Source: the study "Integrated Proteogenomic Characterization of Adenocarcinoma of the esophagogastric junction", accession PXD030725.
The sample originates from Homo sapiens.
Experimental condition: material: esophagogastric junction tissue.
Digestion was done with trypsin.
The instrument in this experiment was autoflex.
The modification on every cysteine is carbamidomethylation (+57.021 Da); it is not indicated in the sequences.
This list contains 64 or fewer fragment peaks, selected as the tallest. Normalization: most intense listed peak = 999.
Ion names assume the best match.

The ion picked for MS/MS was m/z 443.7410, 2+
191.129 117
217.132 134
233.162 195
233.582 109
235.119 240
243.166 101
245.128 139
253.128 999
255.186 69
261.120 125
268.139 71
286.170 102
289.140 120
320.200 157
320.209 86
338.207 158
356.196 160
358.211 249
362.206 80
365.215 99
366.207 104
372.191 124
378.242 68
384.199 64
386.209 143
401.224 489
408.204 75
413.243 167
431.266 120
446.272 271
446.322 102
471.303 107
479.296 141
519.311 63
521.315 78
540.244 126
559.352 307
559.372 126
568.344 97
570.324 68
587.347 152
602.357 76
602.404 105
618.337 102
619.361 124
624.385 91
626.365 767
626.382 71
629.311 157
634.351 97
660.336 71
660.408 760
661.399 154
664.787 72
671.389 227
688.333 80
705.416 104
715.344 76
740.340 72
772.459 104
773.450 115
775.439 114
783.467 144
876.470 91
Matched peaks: {"y2-H2O": 235.119, "y2": 253.128, "b2": 261.120, "internal PFI": 358.211, "y6 2+": 362.206, "y3": 366.207, "y4": 479.296, "internal PFILP": 568.344, "y5": 626.365, "b5": 634.351}
Candidate: YPFILPH
Probability: 0.95
Next best: none
Formula: C46H63N9O9
Calculated monoisotopic mass: 885.4749 Da
Precursor mass error: -8.4 ppm
Share of listed intensity explained: 28%
Cleavages seen: 5 of 6
Order taken from the database: P6-H7